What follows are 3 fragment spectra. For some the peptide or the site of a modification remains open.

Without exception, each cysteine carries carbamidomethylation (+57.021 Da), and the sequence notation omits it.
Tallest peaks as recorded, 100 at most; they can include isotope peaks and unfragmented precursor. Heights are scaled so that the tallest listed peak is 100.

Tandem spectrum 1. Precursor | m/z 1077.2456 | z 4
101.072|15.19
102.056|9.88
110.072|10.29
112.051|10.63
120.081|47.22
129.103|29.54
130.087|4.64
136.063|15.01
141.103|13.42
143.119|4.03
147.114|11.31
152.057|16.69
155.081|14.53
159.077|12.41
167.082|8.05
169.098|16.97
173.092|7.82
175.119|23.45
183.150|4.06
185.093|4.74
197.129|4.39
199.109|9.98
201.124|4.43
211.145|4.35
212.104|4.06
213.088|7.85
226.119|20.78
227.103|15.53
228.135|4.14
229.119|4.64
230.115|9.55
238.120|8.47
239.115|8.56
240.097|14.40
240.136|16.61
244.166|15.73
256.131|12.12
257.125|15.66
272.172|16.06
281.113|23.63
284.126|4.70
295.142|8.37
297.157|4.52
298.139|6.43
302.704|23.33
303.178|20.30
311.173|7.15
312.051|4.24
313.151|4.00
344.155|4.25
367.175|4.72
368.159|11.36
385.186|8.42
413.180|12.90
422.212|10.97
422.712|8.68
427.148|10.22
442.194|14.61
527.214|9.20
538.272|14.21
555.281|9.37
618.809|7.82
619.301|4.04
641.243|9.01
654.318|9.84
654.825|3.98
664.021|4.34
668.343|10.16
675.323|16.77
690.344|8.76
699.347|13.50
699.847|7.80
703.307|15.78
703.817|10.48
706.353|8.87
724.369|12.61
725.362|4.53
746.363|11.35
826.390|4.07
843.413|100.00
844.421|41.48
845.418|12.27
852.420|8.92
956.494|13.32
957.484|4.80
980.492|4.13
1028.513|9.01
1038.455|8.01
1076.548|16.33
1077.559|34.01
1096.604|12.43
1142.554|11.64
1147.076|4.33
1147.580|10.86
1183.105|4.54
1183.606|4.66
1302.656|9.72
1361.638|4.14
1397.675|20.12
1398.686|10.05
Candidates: not identified

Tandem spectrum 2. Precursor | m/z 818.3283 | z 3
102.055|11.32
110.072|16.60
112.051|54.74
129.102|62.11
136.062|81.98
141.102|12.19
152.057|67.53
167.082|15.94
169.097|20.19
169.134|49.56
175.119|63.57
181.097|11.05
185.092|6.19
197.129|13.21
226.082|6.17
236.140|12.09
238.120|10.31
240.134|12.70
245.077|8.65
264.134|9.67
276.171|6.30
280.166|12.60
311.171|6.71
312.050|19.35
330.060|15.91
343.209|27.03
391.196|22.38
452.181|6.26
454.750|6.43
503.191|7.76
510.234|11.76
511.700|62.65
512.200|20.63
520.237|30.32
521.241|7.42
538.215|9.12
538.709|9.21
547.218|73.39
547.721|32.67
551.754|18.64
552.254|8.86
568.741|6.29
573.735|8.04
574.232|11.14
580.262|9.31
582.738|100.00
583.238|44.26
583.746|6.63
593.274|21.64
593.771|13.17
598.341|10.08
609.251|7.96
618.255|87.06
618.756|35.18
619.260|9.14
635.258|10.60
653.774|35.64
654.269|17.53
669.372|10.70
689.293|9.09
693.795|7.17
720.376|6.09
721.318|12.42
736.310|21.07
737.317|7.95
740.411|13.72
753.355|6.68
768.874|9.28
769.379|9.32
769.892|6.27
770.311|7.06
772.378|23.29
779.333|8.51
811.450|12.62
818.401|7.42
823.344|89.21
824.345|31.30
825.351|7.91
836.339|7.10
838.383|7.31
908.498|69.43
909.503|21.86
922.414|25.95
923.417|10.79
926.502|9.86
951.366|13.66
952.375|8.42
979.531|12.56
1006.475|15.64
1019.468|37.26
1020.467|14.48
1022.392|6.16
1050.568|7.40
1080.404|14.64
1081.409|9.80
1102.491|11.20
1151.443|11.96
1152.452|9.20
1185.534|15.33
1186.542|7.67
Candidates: unknown

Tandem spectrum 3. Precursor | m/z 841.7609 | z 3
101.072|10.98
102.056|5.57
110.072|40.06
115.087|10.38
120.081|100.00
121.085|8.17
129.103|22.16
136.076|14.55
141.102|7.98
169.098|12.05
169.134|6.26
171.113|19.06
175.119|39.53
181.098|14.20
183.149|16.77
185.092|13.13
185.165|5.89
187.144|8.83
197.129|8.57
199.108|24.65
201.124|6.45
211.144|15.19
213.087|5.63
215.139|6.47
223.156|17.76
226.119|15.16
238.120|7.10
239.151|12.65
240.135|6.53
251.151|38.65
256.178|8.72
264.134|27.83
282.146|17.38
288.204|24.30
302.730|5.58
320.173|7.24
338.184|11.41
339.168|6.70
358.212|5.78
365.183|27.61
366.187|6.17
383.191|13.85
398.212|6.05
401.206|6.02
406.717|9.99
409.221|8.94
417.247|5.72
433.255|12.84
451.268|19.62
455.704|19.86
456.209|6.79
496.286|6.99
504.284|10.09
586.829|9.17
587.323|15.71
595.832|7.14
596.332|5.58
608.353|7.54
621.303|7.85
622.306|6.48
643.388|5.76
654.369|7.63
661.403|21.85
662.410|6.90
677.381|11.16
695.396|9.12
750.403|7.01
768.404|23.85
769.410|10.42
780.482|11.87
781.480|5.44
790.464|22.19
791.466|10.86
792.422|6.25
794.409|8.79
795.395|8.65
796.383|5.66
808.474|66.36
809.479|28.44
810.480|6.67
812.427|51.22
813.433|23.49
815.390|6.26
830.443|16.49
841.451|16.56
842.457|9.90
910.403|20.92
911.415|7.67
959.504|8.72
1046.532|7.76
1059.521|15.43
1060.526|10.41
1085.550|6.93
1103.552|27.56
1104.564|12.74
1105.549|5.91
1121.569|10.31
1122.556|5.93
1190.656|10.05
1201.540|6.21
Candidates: {"HLSLPLFPTTTIGSFPQT(ph)SEIR picked at isotope +1": "80%", "HLSLPLFPTTTIGSFPQTS(ph)EIR picked at isotope +1": "15%"}
Same sequence; the site is what is uncertain.
Peak annotations, assuming the first: 175.119 y1, 288.204 y2, 417.247 y3, 504.284 y4, 910.403 y7, 455.704 y7²⁺, 1201.540 y10, 251.151 b2, 338.184 b3, 451.268 b4, 661.403 b6, 808.474 b7, 587.323 y5-H3PO4, 812.427 y7-H3PO4, 406.717 y7-H3PO4²⁺, 959.504 y8-H3PO4, 1046.532 y9-H3PO4, 1103.552 y10-H3PO4, 320.173 b3-H2O, 433.255 b4-H2O, 643.388 b6-H2O, 790.464 b7-H2O, 1190.656 b11-H2O, 595.832 b11-H2O²⁺, 223.156 a2, 780.482 a7, 171.113 int(IG), 181.098 int(PT-H2O), 183.149 int(LP-CO), 187.144 int(TI-CO), 197.129 int(TI-H2O), 199.108 int(PT), 201.124 int(LS), 211.144 int(LP), 215.139 int(TI), 226.119 int(PQ), 358.212 int(PLF), 401.206 int(PTTT), 101.072 imm(Q), 102.056 imm(E), 110.072 imm(H), 120.081 imm(F), 121.085 imm(F) 13C, 456.209 y7²⁺ 13C, 596.332 b11-H2O²⁺ 13C, 662.410 b6 13C, 781.480 a7 13C, 791.466 b7-H2O 13C, 809.479 b7 13C, 810.480 b7 13C2, 813.433 y7-H3PO4 13C, 911.415 y7 13C, 1104.564 y10-H3PO4 13C

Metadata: Source organism: Neurospora crassa. MS/MS acquired on Q Exactive.